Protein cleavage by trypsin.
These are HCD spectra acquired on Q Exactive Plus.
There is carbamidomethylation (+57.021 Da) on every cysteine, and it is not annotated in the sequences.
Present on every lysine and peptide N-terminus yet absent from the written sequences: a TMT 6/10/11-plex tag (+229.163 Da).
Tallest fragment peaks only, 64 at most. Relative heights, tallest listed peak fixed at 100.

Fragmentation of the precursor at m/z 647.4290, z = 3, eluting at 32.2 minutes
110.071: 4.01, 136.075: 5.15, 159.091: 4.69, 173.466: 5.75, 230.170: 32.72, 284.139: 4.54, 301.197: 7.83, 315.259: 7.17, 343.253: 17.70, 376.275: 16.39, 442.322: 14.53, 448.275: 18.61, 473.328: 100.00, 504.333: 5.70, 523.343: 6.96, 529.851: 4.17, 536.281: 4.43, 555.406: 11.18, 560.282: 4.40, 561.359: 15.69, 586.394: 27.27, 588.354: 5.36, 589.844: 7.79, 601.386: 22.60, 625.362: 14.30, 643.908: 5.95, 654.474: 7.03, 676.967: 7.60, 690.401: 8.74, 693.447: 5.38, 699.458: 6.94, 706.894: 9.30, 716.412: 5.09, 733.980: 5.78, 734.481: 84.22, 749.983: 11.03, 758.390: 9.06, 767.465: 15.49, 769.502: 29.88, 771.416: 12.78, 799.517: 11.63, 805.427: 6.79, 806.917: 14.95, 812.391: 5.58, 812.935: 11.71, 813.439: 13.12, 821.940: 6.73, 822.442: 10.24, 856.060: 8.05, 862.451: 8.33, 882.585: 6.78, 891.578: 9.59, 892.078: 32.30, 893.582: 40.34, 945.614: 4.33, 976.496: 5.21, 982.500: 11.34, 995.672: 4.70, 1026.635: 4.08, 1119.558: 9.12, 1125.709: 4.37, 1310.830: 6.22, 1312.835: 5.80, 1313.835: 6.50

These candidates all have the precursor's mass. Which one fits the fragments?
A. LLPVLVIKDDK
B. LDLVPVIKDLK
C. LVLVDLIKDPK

LVLVDLIKDPK, choice C.

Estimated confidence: very high, 99%
Annotated peaks:
mz,ion
473.328,y2
734.481,b9^2
230.170,whole tag
769.502,b5
586.394,y6^2
343.253,b1
376.275,y1
442.322,b2
799.517,y10^2
555.406,b3
749.983,y9^2
676.967,b8^2
315.259,a1
654.474,b4
699.458,internal DLIK
882.585,b6
643.908,y7^2
693.447,y8^2
588.354,y3
995.672,b7
945.614,y4
529.851,y5^2
Likely interfering peptide: AFIEDGNPPWLHGLWQHWR (4+, m/z 647.84): b2 448.275, b3 561.359, b4 690.401, b5 805.427, y5 812.391, b6 862.451, b7 976.496, y7 982.500, y8 1119.558